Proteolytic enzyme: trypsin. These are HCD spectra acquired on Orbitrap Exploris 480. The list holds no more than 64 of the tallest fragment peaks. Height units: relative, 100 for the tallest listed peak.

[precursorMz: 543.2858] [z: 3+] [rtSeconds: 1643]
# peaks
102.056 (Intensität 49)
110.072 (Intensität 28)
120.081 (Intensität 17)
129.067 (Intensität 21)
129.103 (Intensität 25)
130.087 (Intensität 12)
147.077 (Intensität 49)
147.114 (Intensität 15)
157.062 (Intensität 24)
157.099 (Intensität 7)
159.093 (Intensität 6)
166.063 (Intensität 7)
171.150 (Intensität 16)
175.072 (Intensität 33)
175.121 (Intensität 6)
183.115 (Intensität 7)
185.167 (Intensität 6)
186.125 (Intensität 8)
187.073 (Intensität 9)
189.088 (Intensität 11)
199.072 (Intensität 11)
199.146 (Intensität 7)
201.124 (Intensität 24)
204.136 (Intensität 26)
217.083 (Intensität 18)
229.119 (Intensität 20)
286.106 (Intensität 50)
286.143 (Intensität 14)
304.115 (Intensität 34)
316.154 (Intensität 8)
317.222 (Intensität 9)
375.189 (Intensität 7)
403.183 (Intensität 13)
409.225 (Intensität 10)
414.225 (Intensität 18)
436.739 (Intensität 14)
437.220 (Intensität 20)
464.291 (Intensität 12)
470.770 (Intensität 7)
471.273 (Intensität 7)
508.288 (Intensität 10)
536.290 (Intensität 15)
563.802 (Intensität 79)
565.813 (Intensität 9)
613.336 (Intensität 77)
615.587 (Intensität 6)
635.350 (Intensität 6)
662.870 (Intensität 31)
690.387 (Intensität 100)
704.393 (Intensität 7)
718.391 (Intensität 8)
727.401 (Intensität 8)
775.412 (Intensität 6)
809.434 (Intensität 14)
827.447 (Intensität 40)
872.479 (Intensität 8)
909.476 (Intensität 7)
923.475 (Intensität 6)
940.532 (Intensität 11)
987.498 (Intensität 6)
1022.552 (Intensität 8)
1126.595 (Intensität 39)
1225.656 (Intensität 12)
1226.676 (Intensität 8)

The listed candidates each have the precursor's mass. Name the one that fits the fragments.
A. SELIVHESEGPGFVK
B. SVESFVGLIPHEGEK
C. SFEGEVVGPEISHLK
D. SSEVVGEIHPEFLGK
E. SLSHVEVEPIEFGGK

D = SSEVVGEIHPEFLGK. Matched b and y ions by option: 2 for A, 5 for B, 1 for C, 17 for D and 3 for E.

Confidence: very strong, 99%
Assigned peaks: immonium E 102.056, immonium H 110.072, immonium F 120.081, y1-18 129.103, y1-17 130.087, a2 147.077, y1 147.114, b2-18 157.062, int. VG 157.099, int. VV-28 171.150, b2 175.072, y2-18 186.125, int. GE 187.073, int. SE-28 189.088, int. SE-18 199.072, int. VV 199.146, int. EV-28 201.124, y2 204.136, int. SE 217.083, int. EV 229.119, b3-18 286.106, int. VGE 286.143, b3 304.115, int. SEV 316.154, y3 317.222, a4 375.189, b4 403.183, y7(2+) 414.225, int. GEIH 437.220, y4 464.291, y8(2+) 470.770, y8(2+) 13C 471.273, y10(2+) 563.802, y11(2+) 613.336, y12(2+) 662.870, y6 690.387, y13-18(2+) 718.391, y7-18 809.434, y7 827.447, y8 940.532, y10 1126.595, y11 1225.656